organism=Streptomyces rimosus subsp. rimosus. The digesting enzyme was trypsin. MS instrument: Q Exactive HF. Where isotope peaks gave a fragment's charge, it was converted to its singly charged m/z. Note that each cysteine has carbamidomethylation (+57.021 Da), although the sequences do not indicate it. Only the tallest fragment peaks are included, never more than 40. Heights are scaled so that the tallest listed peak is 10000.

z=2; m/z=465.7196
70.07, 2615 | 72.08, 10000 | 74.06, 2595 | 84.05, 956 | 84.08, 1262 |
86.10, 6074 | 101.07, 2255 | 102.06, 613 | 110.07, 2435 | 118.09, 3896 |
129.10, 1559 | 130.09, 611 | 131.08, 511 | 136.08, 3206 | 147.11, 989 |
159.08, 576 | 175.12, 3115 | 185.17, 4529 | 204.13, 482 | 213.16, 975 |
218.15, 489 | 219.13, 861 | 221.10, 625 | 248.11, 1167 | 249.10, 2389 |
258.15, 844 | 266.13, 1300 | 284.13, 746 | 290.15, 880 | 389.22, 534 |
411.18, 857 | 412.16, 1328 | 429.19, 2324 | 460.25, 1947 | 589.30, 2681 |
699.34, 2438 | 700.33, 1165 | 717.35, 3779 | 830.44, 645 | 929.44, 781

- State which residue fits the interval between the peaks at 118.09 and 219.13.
  Gap of 101.04 observed, consistent with residue mass 101.05 for threonine (T).

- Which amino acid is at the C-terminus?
  Residue: valine (V).

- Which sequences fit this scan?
  QHYPEGTV
Estimated confidence: fairly confident, 95%
Close rivals: none found

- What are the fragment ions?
  72.08 imm. V | 118.09 y1 | 136.08 imm. Y | 70.07 imm. P | 74.06 imm. T | 110.07 imm. H | 249.10 b2-NH3 | 429.19 b3 | 101.07 a1 | 412.16 b3-NH3 | 266.13 b2 | 248.11 b2-H2O | 84.05 imm. E-H2O | 219.13 y2 | 411.18 b3-H2O | 258.15 y3-H2O | 284.13 int. PEG | 102.06 imm. E | 159.08 int. GT | 131.08 int. GT-CO